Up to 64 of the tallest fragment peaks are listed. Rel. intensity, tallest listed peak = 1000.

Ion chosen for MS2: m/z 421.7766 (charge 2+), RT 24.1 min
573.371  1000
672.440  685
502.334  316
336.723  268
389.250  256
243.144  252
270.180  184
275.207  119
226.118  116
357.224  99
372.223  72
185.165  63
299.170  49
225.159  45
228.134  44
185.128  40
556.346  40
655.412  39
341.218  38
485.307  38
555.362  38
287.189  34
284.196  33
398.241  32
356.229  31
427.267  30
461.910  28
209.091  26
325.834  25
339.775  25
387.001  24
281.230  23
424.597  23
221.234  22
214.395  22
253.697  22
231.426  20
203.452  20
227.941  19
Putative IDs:
1) GLVAINKK (confident)
Modified residues: none
Molecular formula: C38H71N11O10
Monoisotopic mass: 841.5385 Da
Mass error: +0.1 ppm
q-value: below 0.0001
Protein match: Putative calcium ion binding protein (CTHT_0015240, G0S1Y0)
Order not fixed by the main ion series: G1-L2
Identified fragments: int AI (185.128); int IN (228.134); int NK (243.144); b3 (270.180); y2 (275.207); int LVA (284.196); y5(2+) (287.189); int AIN (299.170); y6(2+) (336.723); b4 (341.218); int INK (356.229); y3-NH3 (372.223); y3 (389.250); int VAIN (398.241); int AINK (427.267); y4-NH3 (485.307); y4 (502.334); y5-NH3 (556.346); y5 (573.371); y6-NH3 (655.412); y6 (672.440)

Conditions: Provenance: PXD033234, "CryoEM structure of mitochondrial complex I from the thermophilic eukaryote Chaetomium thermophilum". The sample material stems from Thermochaetoides thermophila. Conditions of this sample: material: purified mitochondrial complex I. The protein sample was treated with trypsin for digestion. MS/MS on Orbitrap Fusion Lumos, fragmentation by HCD.